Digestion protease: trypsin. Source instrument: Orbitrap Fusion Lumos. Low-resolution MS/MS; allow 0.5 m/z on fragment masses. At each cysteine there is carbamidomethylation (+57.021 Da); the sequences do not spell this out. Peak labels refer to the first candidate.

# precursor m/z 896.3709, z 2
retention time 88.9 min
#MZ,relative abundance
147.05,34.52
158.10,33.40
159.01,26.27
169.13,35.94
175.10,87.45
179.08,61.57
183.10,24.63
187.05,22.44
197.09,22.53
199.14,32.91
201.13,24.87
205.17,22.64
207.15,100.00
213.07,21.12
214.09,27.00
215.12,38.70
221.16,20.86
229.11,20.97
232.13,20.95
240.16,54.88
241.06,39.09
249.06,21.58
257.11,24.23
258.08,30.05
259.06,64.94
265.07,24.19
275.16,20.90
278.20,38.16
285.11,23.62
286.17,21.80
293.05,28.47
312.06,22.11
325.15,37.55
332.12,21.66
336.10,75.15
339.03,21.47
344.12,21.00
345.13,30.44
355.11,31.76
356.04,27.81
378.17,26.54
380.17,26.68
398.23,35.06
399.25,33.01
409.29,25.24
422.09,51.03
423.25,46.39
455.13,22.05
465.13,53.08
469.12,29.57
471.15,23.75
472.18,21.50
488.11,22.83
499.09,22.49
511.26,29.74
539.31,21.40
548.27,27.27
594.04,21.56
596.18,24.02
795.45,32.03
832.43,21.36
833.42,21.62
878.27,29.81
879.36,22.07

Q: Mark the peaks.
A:
- 147.05: y(1) +K
- 278.20: y(2) +M
- 548.27: y(5) +GNV
- 795.45: y(7) +SC
- 398.23: y(7)++
- 207.15: b(1) +[Carbamyl]-Y
- 336.10: b(2) +E
- 465.13: b(3) +E
- 179.08: a(1)

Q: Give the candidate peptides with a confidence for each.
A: [Carbamyl]-YEEITASCSCGNVMK (fairly high)